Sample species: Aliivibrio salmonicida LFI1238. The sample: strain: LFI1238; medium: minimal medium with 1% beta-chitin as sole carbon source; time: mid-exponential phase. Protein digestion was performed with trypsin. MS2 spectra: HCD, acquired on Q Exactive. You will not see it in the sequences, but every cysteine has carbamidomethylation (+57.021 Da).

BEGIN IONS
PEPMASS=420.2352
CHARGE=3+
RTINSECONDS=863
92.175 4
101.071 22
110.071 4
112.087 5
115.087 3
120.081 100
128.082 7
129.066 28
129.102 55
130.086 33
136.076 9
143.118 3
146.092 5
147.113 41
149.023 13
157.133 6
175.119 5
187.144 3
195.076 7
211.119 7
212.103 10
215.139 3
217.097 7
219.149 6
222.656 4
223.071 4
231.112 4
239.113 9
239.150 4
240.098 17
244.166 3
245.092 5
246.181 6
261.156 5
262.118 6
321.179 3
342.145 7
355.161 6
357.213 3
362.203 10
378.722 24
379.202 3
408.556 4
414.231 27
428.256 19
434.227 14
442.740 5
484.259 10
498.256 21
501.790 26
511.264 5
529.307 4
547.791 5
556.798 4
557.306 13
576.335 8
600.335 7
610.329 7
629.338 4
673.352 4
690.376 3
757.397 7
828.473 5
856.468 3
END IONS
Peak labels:
147.113 y1+ +K
246.181 y2+ +V
600.335 y5+ +PEQ
378.722 y6++ +R
428.256 y7++ +V
501.790 y8++ +F
556.798 b9++
129.102 y1-H2O+
130.086 y1-NH3+
357.213 y3-NH3+
557.306 y9-NH3++
239.113 b2-H2O+
240.098 b2-NH3+
321.179 b5-H2O++
434.227 b7-H2O++
498.256 b8-H2O++
547.791 b9-H2O++
101.071 a1+
414.231 p-H2O+++
355.161 int PEQ
511.264 int RPEQ
112.087 imm. R-NH3
120.081 imm. F
First choice: QQFVRPEQVK (almost certain, 99%)
Molecular formula: C56H91N17O16; Precursor error: +0.6 ppm; Bonds covered: 6 of 9; Protein match: Periplasmic chaperone PpiD (VSAL_I0823, B6EHK8); Position in protein: 223-232; Protein's organism: Aliivibrio salmonicida; Precursor neutral mass: 1257.684 Da; Order not fixed by the main ion series: P6-Q8